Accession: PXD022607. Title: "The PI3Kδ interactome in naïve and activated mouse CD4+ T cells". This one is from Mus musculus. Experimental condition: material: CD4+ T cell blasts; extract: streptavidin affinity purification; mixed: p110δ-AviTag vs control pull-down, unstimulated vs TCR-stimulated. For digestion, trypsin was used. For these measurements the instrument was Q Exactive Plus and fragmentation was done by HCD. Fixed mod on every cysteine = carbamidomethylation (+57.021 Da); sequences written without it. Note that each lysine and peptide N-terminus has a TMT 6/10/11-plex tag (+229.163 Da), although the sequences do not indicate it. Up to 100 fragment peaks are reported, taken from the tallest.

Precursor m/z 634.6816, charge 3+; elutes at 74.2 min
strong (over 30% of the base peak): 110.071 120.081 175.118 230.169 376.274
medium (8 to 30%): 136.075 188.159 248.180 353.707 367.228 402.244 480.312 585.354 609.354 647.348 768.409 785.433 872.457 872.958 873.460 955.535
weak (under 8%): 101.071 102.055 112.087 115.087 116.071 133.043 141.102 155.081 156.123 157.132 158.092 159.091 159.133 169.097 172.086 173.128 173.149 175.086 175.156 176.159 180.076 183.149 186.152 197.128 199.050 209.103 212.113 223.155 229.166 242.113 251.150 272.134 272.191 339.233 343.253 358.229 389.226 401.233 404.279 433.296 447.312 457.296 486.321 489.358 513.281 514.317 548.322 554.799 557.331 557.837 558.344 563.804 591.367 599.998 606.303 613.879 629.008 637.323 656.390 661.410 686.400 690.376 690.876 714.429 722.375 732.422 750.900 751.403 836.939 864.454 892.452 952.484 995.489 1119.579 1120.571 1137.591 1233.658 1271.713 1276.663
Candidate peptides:
1. HLEPALAFQLELNR + a sodium ion in place of a proton (+21.982 Da) (site open), fairly confident, 90%
Observed mass: 1901.023 Da
Interpreted peaks: {"230.169": "intact tag", "175.118": "y1", "120.081": "imm(F)", "110.071": "imm(H)", "647.348": "y11++", "367.228": "b1", "609.354": "b3", "353.707": "b4++", "402.244": "y3", "768.409": "y13++", "480.312": "b2", "158.092": "y1-NH3", "112.087": "imm(R-NH3)", "629.008": "parent-NH3+++", "102.055": "imm(E)", "339.233": "a1", "751.403": "b11++ isotope", "272.134": "y2-NH3", "1276.663": "y11-NH3", "750.900": "b11++", "389.226": "b5++", "995.489": "y8-NH3", "101.071": "imm(Q)"}